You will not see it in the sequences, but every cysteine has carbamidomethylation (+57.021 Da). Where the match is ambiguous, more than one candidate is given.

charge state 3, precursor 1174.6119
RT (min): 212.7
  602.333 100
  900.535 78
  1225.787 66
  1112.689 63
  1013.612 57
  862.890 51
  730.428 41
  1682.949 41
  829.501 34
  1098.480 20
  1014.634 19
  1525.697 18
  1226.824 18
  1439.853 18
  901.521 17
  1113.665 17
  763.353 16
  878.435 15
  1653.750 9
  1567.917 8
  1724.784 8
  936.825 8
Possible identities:
* IQAEHGIETFESNAQAIDGADVIVLAVKPQVMK: 0.90
Modified residues: none; Precursor mass error: -2.8 ppm; Intensity explained: 72%; Cleavages seen: 11 of 32; Protein: Pyrroline-5-carboxylate reductase (proC, A0AAW4BPN2); Location: 45-77; Species: Pseudomonas putida; Precursor neutral mass: 3520.814 Da; Residues whose order the peaks leave open: I1-E8, T9-I17, G19-A20, D21-V22, P29-K33
What each peak is: y5 at 602.333, y6 at 730.428, y7 at 829.501, b8 at 878.435, y8 at 900.535, y9 at 1013.612, y10 at 1112.689, y11 at 1225.787, y13 at 1439.853, y15 at 1567.917, y16 at 1682.949

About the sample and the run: The material is from Pseudomonas putida KT2440. Sample conditions: strain: PaW85 (KT2440 isogenic); material: whole cells; genotype: wild type; medium: M9 glucose + casamino acids; time: mid-log phase. Peptides were produced with trypsin as the protease. Data acquired on LTQ Orbitrap XL.